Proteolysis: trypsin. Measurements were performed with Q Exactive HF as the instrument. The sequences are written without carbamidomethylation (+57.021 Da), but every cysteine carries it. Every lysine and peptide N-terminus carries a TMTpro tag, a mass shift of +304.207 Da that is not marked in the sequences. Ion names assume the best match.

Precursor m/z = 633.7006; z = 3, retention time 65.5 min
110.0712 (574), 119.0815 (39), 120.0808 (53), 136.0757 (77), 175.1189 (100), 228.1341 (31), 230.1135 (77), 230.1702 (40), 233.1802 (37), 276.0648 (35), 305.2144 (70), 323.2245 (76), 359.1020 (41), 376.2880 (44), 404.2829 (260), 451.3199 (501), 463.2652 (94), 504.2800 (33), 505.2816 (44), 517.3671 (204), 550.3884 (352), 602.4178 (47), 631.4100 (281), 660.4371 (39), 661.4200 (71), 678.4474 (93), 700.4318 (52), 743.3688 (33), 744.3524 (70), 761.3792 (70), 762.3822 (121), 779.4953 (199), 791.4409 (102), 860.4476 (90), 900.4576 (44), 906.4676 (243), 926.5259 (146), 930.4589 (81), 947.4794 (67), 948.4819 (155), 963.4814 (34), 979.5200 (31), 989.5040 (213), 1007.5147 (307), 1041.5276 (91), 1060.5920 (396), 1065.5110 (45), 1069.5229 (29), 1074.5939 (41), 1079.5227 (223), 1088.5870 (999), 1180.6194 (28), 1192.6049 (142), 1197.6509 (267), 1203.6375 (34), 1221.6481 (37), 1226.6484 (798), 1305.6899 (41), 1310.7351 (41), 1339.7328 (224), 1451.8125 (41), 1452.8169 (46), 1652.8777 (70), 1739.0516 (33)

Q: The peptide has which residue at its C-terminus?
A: K, that is, lysine.

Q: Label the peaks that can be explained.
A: 451.3199 is y1, 550.3884 is y2, 678.4474 is y3, 779.4953 is y4, 404.2829 is b1, 517.3671 is b2, 631.4100 is b3, 791.4409 is b4, 906.4676 is b5, 1007.5147 is b6, 1221.6481 is b8, 660.4371 is y3-H2O, 661.4200 is y3-NH3, 989.5040 is b6-H2O, 1203.6375 is b8-H2O, 376.2880 is a1, 979.5200 is a6, 305.2144 is whole tag

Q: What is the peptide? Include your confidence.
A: VLNCDTITQVK [0.99]

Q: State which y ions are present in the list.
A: y1, y2, y3 and y4.

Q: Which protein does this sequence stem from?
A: Plexin-A2 (Plxna2, D3ZWP6), residues 1519 to 1529.

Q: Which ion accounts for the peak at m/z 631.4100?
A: Ion: b3. m/z: 631.4100. Corresponds to the first 3 residues (VLN), charge 1+.

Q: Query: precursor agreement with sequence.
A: Error in ppm: +0.4 (calculated m/z 633.7004).